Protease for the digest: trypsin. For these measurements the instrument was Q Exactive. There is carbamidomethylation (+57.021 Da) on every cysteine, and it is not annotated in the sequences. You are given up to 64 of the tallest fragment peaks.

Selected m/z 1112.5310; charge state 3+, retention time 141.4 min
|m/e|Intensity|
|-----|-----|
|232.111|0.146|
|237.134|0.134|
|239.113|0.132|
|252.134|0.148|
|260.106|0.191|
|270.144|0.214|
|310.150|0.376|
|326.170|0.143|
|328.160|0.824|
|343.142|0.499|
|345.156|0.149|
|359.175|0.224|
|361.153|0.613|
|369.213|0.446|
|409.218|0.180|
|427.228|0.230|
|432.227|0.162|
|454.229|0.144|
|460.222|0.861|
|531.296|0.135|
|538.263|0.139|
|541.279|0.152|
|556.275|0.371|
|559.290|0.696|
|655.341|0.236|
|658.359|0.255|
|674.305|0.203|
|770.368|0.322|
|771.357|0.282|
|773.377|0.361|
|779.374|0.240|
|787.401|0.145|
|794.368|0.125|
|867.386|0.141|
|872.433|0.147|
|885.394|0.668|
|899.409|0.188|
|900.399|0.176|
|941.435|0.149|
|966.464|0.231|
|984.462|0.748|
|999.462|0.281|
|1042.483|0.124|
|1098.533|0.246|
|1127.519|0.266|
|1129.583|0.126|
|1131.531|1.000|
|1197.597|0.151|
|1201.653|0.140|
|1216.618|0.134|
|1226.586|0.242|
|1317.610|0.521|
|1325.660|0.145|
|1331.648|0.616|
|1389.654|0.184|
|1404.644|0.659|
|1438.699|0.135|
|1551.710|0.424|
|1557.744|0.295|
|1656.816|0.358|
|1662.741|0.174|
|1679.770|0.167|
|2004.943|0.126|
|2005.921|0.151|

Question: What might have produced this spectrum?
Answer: VTCVVVDISKDDPEVQFSWFVDDVEVHTA
Confidence: secure, 99%
Other contenders: none

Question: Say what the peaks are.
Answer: 1131.53 -> y10, 460.22 -> b4, 328.16 -> y3, 984.46 -> y9, 559.29 -> b5, 885.39 -> y8, 1404.64 -> y12, 1331.65 -> b12, 361.15 -> b3, 1317.61 -> y11, 343.14 -> b3-H2O, 1551.71 -> y13, 310.15 -> y3-H2O, 556.28 -> y5, 1656.82 -> b15, 770.37 -> y7, 1557.74 -> b14, 658.36 -> b6, 779.37 -> b14^2+, 655.34 -> y6, 427.23 -> y4, 359.18 -> CVV internal, 260.11 -> CV internal, 409.22 -> y4-H2O, 1662.74 -> y14-NH3, 1679.77 -> y14, 432.23 -> a4, 541.28 -> b5-H2O, 232.11 -> CV-CO internal, 454.23 -> PEVQ internal, 326.17 -> PEV internal, 867.39 -> y8-H2O, 538.26 -> y5-H2O, 531.30 -> a5, 237.13 -> VH internal, 1216.62 -> b11, 239.11 -> HT internal, 2004.94 -> y17

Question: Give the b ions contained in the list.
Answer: b3, b4, b5, b6, b11, b12, b14 and b15.